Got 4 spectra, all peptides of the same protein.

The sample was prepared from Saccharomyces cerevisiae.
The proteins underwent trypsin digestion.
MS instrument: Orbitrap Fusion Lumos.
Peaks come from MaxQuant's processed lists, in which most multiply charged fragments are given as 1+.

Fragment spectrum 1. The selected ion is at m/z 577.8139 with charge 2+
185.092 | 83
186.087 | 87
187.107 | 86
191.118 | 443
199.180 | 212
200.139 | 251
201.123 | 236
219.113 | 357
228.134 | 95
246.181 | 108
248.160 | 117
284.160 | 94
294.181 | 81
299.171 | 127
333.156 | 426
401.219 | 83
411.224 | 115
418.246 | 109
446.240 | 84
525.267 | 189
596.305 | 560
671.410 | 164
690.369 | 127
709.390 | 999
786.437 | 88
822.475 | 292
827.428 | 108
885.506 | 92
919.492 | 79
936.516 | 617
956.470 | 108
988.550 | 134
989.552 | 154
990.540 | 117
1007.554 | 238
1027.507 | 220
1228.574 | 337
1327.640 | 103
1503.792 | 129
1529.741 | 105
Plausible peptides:
1) FANILANYTK	0.99
Peak labels: 186.087 -> int(AN), 191.118 -> a2, 200.139 -> int(NI-CO), 219.113 -> b2, 228.134 -> int(NI), 248.160 -> y2, 299.171 -> int(ANI), 333.156 -> b3, 411.224 -> y3, 418.246 -> a4, 446.240 -> b4, 525.267 -> y4, 596.305 -> y5, 709.390 -> y6, 822.475 -> y7, 919.492 -> y8-NH3, 936.516 -> y8, 989.552 -> y9-H2O, 1007.554 -> y9

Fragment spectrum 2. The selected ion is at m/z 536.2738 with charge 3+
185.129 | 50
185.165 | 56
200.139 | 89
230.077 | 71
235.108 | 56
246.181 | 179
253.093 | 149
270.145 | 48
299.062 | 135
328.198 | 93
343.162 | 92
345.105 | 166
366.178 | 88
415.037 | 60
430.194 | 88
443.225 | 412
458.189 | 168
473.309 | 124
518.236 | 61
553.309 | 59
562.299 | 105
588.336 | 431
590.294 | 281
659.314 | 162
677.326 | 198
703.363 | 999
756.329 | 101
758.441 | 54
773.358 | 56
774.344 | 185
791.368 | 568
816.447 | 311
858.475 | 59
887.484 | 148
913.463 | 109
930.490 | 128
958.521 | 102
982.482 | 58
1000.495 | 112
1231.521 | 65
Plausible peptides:
1) KAQDFSNLDDNIVK	0.99
Peak labels: 200.139 -> b2, 230.077 -> int(DN), 235.108 -> int(FS), 246.181 -> y2, 328.198 -> b3, 343.162 -> int(NLD), 345.105 -> int(DDN), 430.194 -> int(SNLD), 443.225 -> b4, 458.189 -> int(NLDD), 473.309 -> y4, 562.299 -> a5, 588.336 -> y5, 590.294 -> b5, 659.314 -> b6-H2O, 677.326 -> b6, 703.363 -> y6, 773.358 -> b7-H2O, 774.344 -> b7-NH3, 791.368 -> b7, 816.447 -> y7, 913.463 -> y8-NH3, 930.490 -> y8, 1000.495 -> y9-NH3, 1231.521 -> b11-NH3

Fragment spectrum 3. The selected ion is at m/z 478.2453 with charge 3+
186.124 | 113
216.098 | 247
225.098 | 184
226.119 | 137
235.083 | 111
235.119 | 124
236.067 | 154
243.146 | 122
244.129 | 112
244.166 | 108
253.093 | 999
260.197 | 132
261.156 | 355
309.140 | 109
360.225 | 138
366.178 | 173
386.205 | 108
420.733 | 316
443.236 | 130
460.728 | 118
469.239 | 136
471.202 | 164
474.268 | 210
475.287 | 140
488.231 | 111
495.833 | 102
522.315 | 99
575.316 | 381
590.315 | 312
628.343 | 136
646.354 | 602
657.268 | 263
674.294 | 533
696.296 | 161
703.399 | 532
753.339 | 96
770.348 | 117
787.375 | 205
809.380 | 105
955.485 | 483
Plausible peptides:
1) KNMNEGLATNVNK	0.99
Peak labels: 216.098 -> int(TN), 226.119 -> b2-NH3, 243.146 -> b2, 244.129 -> y2-NH3, 261.156 -> y2, 309.140 -> b5²⁺, 360.225 -> y3, 386.205 -> int(ATNV), 471.202 -> b4-NH3, 474.268 -> y4, 488.231 -> b4, 575.316 -> y5, 628.343 -> y6-H2O, 646.354 -> y6, 657.268 -> b6-NH3, 674.294 -> b6, 770.348 -> b7-NH3, 787.375 -> b7

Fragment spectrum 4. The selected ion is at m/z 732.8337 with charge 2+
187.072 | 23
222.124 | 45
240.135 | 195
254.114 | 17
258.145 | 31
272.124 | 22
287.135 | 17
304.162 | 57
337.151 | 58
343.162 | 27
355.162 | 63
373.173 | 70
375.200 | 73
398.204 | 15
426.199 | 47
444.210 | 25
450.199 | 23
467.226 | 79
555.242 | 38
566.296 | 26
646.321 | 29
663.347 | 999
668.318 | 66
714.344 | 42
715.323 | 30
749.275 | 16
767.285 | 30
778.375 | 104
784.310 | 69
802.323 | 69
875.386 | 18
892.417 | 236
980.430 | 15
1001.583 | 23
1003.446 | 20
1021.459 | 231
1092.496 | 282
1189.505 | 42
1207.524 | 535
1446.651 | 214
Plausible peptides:
1) EKDAENDPVYER	0.99
Peak labels: 187.072 -> int(DA), 240.135 -> b2-H2O, 258.145 -> b2, 287.135 -> y2-NH3, 304.162 -> y2, 355.162 -> b3-H2O, 373.173 -> b3, 426.199 -> b4-H2O, 444.210 -> b4, 467.226 -> y3, 555.242 -> b5-H2O, 566.296 -> y4, 646.321 -> y5-NH3, 663.347 -> y5, 668.318 -> y11²⁺, 778.375 -> y6, 784.310 -> b7-H2O, 802.323 -> b7, 875.386 -> y7-NH3, 892.417 -> y7, 980.430 -> b9-H2O, 1003.446 -> y8-H2O, 1021.459 -> y8, 1092.496 -> y9, 1189.505 -> y10-H2O, 1207.524 -> y10

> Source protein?
Nucleoporin NIC96 (NIC96, P34077).

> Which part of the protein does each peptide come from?
KNMNEGLATNVNK (292-304), EKDAENDPVYER (445-456), FANILANYTK (534-543), KAQDFSNLDDNIVK (756-769).

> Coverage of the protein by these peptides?
Sequence coverage is 6% (49 of 839 residues).